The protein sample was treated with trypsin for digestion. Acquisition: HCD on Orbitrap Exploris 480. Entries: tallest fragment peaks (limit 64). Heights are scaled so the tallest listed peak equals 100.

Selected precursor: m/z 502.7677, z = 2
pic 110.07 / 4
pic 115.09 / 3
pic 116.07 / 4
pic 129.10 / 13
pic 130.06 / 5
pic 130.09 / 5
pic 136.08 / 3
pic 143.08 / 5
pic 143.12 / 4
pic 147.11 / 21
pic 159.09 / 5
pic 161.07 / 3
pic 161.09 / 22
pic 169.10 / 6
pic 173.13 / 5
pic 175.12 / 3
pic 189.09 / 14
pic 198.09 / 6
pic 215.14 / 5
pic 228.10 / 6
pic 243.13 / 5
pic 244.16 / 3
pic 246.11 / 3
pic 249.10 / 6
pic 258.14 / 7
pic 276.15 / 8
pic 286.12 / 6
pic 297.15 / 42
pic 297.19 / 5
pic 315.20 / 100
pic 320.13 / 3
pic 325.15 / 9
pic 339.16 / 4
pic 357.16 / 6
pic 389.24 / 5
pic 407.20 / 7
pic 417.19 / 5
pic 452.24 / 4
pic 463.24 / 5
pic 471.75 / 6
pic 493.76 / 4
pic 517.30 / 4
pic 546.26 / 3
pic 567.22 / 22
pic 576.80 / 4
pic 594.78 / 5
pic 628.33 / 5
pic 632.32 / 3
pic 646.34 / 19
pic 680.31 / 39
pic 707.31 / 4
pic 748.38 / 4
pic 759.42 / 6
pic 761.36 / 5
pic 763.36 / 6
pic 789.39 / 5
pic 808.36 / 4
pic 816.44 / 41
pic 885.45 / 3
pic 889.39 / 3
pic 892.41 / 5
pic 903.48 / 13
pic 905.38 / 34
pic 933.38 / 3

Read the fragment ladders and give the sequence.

Precursor m/z = 502.7677, charge = 2+, neutral mass = 1003.521 Da.

For the y series, read from the C-terminus and start from water plus a proton (19.018):
y1 147.11: +128.09 = K
y2 276.15: +129.04 = E
y3 389.24: +113.09 = L/I
y4 517.30: +128.06 = Q
y5 646.34: +129.04 = E
y6 759.42: +113.08 = L/I
y7 816.44: +57.02 = G
y8 903.48: +87.04 = S
Remaining mass between the last y ion and MH+: 101.05 = T

b ladder (N-terminus first), start = proton (1.007):
b2 189.09: +188.08 = perhaps S + T (order unknown)
b3 246.11: +57.02 = G

TSGIEQLEK is the matched peptide, and its calculated mass is 1003.519 Da. Telling L from I takes more than these masses.

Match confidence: 90%
Peak assignments:
y1-H2O 129.10
y1-NH3 130.09
y1 147.11
a2 161.09
b2 189.09
b3-H2O 228.10
b3 246.11
y2-H2O 258.14
y2 276.15
y3 389.24
y8++ 452.24
prec-H2O++ 493.76
y4 517.30
y5-H2O 628.33
y5 646.34
y6 759.42
y7 816.44
y8 903.48